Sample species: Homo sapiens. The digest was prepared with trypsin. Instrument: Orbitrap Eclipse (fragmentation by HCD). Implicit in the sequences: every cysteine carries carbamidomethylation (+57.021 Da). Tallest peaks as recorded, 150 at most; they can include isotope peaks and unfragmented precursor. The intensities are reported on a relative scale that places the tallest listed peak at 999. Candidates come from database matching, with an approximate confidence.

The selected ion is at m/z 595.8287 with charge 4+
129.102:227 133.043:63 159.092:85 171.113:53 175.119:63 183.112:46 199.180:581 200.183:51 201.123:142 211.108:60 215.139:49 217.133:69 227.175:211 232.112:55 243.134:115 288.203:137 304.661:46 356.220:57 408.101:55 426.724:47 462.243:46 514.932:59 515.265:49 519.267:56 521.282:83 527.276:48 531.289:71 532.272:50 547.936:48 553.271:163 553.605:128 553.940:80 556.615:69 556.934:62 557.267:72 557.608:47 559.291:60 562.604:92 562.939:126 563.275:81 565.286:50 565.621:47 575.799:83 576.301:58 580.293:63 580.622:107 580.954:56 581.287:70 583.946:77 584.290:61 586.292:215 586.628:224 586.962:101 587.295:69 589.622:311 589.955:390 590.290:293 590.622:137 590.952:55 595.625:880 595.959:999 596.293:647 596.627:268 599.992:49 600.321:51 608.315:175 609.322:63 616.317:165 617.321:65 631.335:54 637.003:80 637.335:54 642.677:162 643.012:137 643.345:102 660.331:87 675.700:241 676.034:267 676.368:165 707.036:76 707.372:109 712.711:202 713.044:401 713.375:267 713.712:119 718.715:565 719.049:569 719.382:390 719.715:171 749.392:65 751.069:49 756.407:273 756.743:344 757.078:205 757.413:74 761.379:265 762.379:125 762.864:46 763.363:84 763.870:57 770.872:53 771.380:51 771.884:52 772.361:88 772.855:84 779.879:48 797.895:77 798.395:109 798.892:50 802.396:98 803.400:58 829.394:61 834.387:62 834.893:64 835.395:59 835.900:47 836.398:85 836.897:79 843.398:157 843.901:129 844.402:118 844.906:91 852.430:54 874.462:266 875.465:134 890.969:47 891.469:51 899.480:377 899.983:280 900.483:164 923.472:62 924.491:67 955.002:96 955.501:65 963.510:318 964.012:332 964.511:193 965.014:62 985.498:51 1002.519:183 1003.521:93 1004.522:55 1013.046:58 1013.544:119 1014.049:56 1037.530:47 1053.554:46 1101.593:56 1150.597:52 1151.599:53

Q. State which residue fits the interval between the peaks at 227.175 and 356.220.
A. The difference is 129.045, which corresponds to glutamate (E), residue mass 129.043.

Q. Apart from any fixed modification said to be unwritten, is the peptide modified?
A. No, none to report.

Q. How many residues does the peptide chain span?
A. It has 21 residues.

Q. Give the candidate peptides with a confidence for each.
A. LLEVQGSRPGKNVQLTENEIR - 99%

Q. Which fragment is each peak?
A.
ion	m/z
y1	175.119
a2	199.180
a2 isotope	200.183
int(LT)	215.139
b2	227.175
int(LE)	243.134
y2	288.203
b3	356.220
y4	531.289
y16+++	599.992
y16+++ isotope	600.321
y10++	608.315
y17+++	642.677
y17+++ isotope	643.012
y17+++ 2nd isotope	643.345
y5	660.331
y18+++	675.700
y18+++ isotope	676.034
y18+++ 2nd isotope	676.368
y19+++	718.715
y19+++ isotope	719.049
y19+++ 2nd isotope	719.382
y19+++ 3rd isotope	719.715
y20+++	756.407
y20+++ isotope	756.743
y20+++ 2nd isotope	757.078
y20+++ 3rd isotope	757.413
y6	761.379
y6 isotope	762.379
y7	874.462
y7 isotope	875.465
y16-NH3++	890.969
y16-NH3++ isotope	891.469
y16++	899.480
y16++ isotope	899.983
y16++ 2nd isotope	900.483
y17-NH3++	955.002
y17-NH3++ isotope	955.501
y17++	963.510
y17++ isotope	964.012
y17++ 2nd isotope	964.511
y17++ 3rd isotope	965.014
y8-NH3	985.498
y8	1002.519
y8 isotope	1003.521
y8 2nd isotope	1004.522
y18++	1013.046
y18++ isotope	1013.544
y18++ 2nd isotope	1014.049
y9	1101.593

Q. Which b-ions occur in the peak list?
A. b2 and b3.

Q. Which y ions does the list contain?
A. y1, y2, y4, y5, y6, y7, y8, y9, y10, y16, y17, y18, y19 and y20.

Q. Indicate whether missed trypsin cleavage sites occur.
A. Missed cleavage count: 1; located after K11.